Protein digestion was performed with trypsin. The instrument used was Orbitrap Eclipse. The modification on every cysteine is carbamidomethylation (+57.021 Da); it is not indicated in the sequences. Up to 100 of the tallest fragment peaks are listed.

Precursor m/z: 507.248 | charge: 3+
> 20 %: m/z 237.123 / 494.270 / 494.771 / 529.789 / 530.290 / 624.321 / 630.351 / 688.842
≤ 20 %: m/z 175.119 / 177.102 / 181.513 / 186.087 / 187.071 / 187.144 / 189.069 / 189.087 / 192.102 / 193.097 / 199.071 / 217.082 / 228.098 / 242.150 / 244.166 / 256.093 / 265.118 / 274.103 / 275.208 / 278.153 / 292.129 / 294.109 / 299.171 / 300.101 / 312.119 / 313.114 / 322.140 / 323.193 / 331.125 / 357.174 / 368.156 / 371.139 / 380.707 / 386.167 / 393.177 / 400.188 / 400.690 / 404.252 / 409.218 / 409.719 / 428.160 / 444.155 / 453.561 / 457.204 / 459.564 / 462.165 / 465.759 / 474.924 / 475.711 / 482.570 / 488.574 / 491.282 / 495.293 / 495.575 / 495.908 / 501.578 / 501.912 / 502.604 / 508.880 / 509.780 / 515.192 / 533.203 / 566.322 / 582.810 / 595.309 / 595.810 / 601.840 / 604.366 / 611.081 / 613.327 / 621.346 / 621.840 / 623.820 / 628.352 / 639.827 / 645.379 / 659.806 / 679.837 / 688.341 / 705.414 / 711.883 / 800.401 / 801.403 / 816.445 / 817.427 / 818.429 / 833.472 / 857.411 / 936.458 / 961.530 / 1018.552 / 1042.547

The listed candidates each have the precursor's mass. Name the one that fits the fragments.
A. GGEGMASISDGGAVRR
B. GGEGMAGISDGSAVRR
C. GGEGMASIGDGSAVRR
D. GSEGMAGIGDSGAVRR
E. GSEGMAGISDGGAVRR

Answer: D
The number of matched b and y ions is 4 for A, 4 for B, 7 for C, 16 for D and 13 for E.

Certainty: 99%
Peak annotations: 175.119 is y1 | 242.150 is internal AGI | 256.093 is b3-H2O | 274.103 is b3 | 299.171 is internal AGIG | 313.114 is b4-H2O | 323.193 is y6^2 | 331.125 is b4 | 380.707 is y7^2 | 409.218 is y8^2 | 444.155 is b5-H2O | 462.165 is b5 | 465.759 is y9^2 | 494.270 is y10^2 | 515.192 is b6-H2O | 529.789 is y11^2 | 533.203 is b6 | 595.309 is y12^2 | 623.820 is y13^2 | 628.352 is y6-NH3 | 645.379 is y6 | 688.341 is y14^2 | 800.401 is y8-NH3 | 817.427 is y8